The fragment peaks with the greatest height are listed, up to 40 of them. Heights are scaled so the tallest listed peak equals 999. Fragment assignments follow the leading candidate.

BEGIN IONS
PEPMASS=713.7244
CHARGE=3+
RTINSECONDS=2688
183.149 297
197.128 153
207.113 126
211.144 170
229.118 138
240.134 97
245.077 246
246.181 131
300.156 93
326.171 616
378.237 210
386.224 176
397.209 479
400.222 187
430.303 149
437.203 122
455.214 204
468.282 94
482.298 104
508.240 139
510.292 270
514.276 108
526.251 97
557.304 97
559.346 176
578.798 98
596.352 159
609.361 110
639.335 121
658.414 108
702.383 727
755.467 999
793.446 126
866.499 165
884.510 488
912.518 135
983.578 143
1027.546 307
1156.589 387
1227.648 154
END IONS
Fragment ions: 246.181 y2; 430.303 y4; 559.346 y5; 658.414 y6; 755.467 y7; 378.237 y7^2; 884.510 y8; 983.578 y9; 1227.648 y11; 702.383 b6; 400.222 b7^2; 912.518 b8; 1027.546 b9; 514.276 b9^2; 1156.589 b10; 578.798 b10^2; 866.499 y8-H2O; 207.113 a2; 183.149 int PI-CO; 197.128 int PV; 211.144 int PI; 229.118 int ID; 245.077 int DE; 300.156 int VEA; 326.171 int PID; 397.209 int PVEA; 455.214 int PIDE; 468.282 int EKPI; 510.292 int PVEAI; 609.361 int PVEAIV
Hits:
1) FSEKPIPIDEVEPVEAIVK (confidence 99%)
Modifications: none
Calculated monoisotopic mass: 2138.1511 Da
Mass error: +0.1 ppm
Bond coverage: 11 of 18

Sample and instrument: The sample derives from Chlorobaculum tepidum TLS. Conditions of this sample: material: extracellular sulfur globules; time: 20 hours post incubation. The digesting enzyme was trypsin. Spectra were acquired by HCD fragmentation.